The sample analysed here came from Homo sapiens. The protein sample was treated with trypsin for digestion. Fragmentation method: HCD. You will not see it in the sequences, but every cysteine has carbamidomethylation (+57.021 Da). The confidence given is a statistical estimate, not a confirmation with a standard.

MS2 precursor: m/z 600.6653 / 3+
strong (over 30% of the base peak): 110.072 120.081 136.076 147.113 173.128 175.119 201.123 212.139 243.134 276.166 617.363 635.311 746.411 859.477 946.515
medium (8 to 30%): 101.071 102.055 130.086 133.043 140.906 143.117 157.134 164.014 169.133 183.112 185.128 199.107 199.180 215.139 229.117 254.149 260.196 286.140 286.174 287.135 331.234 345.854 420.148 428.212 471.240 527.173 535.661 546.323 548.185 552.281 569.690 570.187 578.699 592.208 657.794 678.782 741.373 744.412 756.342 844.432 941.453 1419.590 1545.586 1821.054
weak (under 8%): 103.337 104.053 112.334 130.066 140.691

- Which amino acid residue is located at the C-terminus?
  Lysine, K.

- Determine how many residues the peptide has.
  The peptide is 17 residues long.

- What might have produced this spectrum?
  LEGQLEALSLEASQALK, probability 99%

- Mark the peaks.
  y6 (617.363), y7 (746.411), b2 (243.134), y8 (859.477), y1 (147.113), y9 (946.515), immonium E (102.055), a2 (215.139), b7 (741.373), y1-NH3 (130.086), immonium Q (101.071), y5 (546.323), y2 (260.196), y3 (331.234), internal-ASQ (287.135), b4 (428.212)

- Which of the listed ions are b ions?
  b2, b4 and b7.

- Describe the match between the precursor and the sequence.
  The theoretical value, m/z 600.6632, yields a relative error of +3.6 ppm.